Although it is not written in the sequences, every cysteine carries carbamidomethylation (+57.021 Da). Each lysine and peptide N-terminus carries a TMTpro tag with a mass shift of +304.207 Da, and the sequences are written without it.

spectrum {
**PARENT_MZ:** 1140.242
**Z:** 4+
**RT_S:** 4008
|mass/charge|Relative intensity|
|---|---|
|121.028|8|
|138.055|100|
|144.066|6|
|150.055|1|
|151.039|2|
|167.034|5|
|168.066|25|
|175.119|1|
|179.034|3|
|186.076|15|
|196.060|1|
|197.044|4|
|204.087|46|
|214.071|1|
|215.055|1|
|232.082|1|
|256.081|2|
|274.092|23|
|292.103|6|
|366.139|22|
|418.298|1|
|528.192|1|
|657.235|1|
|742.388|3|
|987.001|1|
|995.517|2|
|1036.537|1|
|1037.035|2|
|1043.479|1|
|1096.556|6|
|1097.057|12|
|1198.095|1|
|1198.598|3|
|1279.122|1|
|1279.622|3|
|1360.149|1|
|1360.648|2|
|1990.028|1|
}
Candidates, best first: unidentified
Observed mass: 4556.939 Da

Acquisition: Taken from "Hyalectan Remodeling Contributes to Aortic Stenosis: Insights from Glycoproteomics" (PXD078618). Taxon: Homo sapiens. The protein sample was treated with trypsin for digestion. The instrument was Orbitrap Ascend, and the fragmentation method was HCD.